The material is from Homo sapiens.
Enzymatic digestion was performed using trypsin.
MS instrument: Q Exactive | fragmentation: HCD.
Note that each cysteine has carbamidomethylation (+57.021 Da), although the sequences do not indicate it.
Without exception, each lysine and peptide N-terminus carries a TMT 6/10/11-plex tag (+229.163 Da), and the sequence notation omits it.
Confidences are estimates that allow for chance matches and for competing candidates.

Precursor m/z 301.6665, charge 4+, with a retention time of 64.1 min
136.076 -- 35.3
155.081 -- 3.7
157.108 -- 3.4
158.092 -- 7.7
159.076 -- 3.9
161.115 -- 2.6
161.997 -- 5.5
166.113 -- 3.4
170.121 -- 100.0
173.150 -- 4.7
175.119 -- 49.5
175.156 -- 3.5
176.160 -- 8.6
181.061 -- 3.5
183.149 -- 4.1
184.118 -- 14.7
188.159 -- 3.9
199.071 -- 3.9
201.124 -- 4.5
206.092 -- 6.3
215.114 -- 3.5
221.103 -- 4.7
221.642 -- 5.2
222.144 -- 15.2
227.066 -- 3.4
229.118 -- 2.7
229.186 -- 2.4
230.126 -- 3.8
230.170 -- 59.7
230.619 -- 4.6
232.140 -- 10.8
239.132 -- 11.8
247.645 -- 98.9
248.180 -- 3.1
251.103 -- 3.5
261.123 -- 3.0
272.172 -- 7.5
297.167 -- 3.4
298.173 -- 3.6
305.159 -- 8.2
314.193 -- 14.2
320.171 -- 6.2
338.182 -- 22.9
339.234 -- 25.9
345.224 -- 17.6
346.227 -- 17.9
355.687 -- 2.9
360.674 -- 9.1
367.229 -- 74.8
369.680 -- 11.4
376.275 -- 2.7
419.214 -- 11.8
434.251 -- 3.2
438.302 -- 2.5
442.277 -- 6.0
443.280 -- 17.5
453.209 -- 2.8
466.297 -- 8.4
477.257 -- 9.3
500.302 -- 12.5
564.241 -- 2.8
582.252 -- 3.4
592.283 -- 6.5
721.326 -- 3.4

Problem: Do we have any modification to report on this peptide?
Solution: No modification to report.

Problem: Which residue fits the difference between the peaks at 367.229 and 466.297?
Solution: Observed difference: 99.068. Matching residue: valine (V). Residue mass: 99.068.

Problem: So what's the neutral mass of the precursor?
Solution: By the relation M = (m/z − 1.00728) × 4, M is 1202.637 Da.

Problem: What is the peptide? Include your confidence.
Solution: HVEDYRR, confident

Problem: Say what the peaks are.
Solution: 136.076 -> imm. Y, 157.108 -> y1-H2O, 158.092 -> y1-NH3, 166.113 -> y2²⁺, 175.119 -> y1, 184.118 -> b1²⁺, 201.124 -> int(VE-CO), 229.118 -> int(VE), 230.170 -> tag ion, 239.132 -> y3-NH3²⁺, 247.645 -> y3²⁺, 297.167 -> precursor-H2O⁴⁺, 298.173 -> b3²⁺, 305.159 -> y4²⁺, 314.193 -> y2-NH3, 320.171 -> int(YR), 339.234 -> a1, 355.687 -> b4²⁺, 360.674 -> y5-H2O²⁺, 367.229 -> b1, 369.680 -> y5²⁺, 419.214 -> y6²⁺, 438.302 -> a2, 466.297 -> b2, 477.257 -> y3-NH3, 564.241 -> int(EDYR), 592.283 -> y4-NH3, 721.326 -> y5-NH3

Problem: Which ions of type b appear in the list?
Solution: b1, b2, b3 and b4.

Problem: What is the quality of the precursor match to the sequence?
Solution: The error is +0.8 ppm, given a calculated m/z of 301.6663.

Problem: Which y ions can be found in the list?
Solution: y1, y2, y3, y4, y5 and y6.